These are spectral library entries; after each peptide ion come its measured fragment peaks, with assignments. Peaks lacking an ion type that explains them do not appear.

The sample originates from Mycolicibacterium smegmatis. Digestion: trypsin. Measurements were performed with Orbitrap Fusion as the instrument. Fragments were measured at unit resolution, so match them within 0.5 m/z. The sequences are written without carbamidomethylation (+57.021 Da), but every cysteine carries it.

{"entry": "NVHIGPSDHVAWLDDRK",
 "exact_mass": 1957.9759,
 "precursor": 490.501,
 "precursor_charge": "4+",
 "mz": [129.1, 130.1, 147.0, 152.2, 159.1, 186.1, 303.2, 351.1, 418.3, 479.3, 533.3, 534.3, 564.3, 646.3, 647.4, 832.4, 903.4, 904.4],
 "h": [132, 361, 126, 234, 530, 463, 330, 420, 561, 291, 999, 191, 246, 310, 129, 177, 385, 209],
 "assignment": ["y1-H2O", "y1-NH3", "y1", "y2 2+", "W immonium", "a2", "y2", "b3", "y3", "b9 2+", "y4", "y4 isotope", "b11 2+", "y5", "y5 isotope", "y6", "y7", "y7 isotope"]}
Probability: 99%

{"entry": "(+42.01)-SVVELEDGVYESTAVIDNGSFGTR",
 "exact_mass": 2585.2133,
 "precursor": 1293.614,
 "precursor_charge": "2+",
 "mz": [136.2, 175.2, 201.1, 211.2, 229.1, 300.2, 328.2, 457.2, 458.1, 480.2, 570.4, 571.4, 624.2, 699.3, 738.3, 739.4, 853.5, 871.4, 872.4, 966.5, 967.6, 1065.5, 1136.7, 1237.7, 1324.7],
 "h": [138, 446, 137, 506, 415, 147, 709, 999, 180, 184, 412, 150, 144, 186, 425, 157, 223, 209, 138, 357, 171, 233, 131, 148, 171],
 "assignment": ["Y immonium", "y1", "a2", "b2-H2O", "b2", "a3", "b3", "b4", "b4 isotope", "y4", "b5", "b5 isotope", "y6", "b6", "y7", "y7 isotope", "y8 or b8-H2O", "b8", "b8 isotope", "y9", "y9 isotope", "y10", "y11", "y12", "y13"]}
Probability: 99%

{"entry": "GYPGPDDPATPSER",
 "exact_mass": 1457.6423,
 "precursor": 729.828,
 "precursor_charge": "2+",
 "mz": [175.1, 193.1, 290.1, 444.2, 471.2, 488.3, 542.8, 619.8, 660.4, 720.9, 757.4, 758.4, 872.4, 987.5, 1084.5, 1141.6],
 "h": [90, 119, 58, 56, 60, 160, 196, 342, 65, 140, 999, 185, 91, 63, 117, 94],
 "assignment": ["y1", "a2", "a3", "a5", "y4-NH3", "y4", "y10 2+", "y12 2+", "y6", "p-H2O 2+", "y7", "y7 isotope", "y8", "y9", "y10", "y11"]}
Probability: 99%

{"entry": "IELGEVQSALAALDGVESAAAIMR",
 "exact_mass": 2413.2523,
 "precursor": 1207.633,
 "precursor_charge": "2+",
 "mz": [175.1, 215.1, 243.1, 306.2, 356.3, 413.3, 419.3, 490.3, 514.4, 542.3, 561.3, 614.4, 623.3, 632.5, 641.5, 719.4, 848.4, 849.4, 927.5, 1004.5, 1005.5, 1119.5, 1120.6, 1232.7, 1233.7, 1303.7, 1304.7, 1374.7, 1375.6, 1487.8],
 "h": [332, 172, 463, 194, 103, 151, 194, 224, 164, 246, 220, 140, 140, 105, 201, 297, 311, 136, 109, 999, 308, 628, 143, 433, 191, 672, 322, 627, 298, 105],
 "assignment": ["y1", "a2", "b2", "y2", "b3", "b4", "y3", "y4", "a5", "b5", "y5", "y6-H2O", "b6-H2O", "y6", "b6", "y7", "y8", "y8 isotope", "b9", "y10", "y10 isotope", "y11", "y11 isotope", "y12", "y12 isotope", "y13", "y13 isotope", "y14", "y14 isotope", "y15"]}
Probability: 99%

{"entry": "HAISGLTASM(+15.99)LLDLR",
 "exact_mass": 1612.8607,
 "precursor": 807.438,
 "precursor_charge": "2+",
 "mz": [157.1, 175.1, 181.1, 209.1, 288.2, 304.2, 322.2, 391.2, 409.3, 466.3, 662.4, 1017.6, 1292.7],
 "h": [110, 415, 360, 999, 668, 358, 240, 148, 122, 128, 193, 220, 141],
 "assignment": ["y1-H2O", "y1", "a2", "b2", "y2", "b3-H2O", "b3", "b4-H2O", "b4", "b5", "b7-H2O", "y9-H2O", "y12"]}
Probability: 99%